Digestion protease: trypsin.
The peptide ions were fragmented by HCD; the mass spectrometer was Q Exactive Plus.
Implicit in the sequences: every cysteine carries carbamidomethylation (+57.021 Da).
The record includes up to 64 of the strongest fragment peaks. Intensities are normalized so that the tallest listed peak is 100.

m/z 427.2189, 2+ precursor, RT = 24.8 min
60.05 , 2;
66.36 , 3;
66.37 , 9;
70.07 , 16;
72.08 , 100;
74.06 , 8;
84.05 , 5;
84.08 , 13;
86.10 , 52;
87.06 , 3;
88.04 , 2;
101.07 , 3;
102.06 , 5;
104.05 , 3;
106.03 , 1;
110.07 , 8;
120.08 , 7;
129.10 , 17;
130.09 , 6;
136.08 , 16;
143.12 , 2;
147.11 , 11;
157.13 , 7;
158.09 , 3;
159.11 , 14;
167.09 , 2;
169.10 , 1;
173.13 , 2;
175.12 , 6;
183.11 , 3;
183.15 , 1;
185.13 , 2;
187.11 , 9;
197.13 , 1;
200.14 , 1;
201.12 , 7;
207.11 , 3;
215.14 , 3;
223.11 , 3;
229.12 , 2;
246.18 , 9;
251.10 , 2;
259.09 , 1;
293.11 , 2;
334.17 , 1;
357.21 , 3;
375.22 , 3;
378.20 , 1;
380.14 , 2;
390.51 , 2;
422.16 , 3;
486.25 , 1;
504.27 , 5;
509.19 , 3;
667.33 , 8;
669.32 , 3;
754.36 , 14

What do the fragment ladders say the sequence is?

A neutral mass of 852.423 Da follows from the precursor at m/z 427.2189 with charge 2+.

Starting from water plus a proton (19.018), the y series reads from the C-terminus:
y1 147.11: +128.09 = K
y2 246.18: +99.07 = V
y3 375.22: +129.04 = E
y4 504.27: +129.05 = E
y5 667.33: +163.06 = Y
y6 754.36: +87.03 = S
How far from the last y ion to MH+? 99.07 = V

Peptide matched to the spectrum: VSYEEVK, computed mass 852.423 Da.

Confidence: very high
Fragment annotation:
60.05  imm(S)
72.08  imm(V)
84.05  imm(E-H2O)
84.08  imm(K-NH3)
102.06  imm(E)
129.10  y1-H2O
130.09  y1-NH3
136.08  imm(Y)
147.11  y1
159.11  a2
169.10  b2-H2O
187.11  b2
201.12  int. EV-CO
223.11  int. SY-CO
229.12  int. EV
246.18  y2
251.10  int. SY
259.09  int. EE
293.11  int. YE
334.17  y5++
357.21  y3-H2O
375.22  y3
380.14  int. SYE
422.16  int. YEE
486.25  y4-H2O
504.27  y4
509.19  int. SYEE
667.33  y5
754.36  y6